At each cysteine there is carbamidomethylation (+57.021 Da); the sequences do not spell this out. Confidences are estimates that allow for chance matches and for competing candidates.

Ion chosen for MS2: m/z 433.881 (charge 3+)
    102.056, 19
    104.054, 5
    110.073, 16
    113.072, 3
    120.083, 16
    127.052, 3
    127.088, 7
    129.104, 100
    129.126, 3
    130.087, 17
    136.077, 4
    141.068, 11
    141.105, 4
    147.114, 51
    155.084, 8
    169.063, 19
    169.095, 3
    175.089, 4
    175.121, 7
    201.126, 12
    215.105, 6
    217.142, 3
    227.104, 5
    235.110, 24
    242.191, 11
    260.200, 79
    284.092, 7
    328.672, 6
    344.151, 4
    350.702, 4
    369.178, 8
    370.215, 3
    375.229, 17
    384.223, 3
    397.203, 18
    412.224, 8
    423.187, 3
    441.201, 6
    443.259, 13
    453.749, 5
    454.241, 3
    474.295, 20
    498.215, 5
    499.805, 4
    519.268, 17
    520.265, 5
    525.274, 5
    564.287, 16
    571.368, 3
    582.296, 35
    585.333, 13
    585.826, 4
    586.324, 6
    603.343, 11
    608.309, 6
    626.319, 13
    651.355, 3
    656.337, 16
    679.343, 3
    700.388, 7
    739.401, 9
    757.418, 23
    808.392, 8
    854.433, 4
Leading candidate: DFMLHHCIAR (moderate)
Precursor neutral mass: 1298.621 Da
Fragment ions:
104.054 immonium M
110.073 immonium H
120.083 immonium F
175.121 y1
235.110 a2
328.672 y5++
397.203 y6++
453.749 y7++
656.337 y5

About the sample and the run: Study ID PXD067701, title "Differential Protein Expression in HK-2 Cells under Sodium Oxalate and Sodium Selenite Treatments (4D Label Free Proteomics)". The sample was sourced from Homo sapiens. Sample details: strain: HK-2; material: cells; treatment: sodium oxalate. The proteins had been digested by trypsin. MS2 spectra: HCD, acquired on Q Exactive.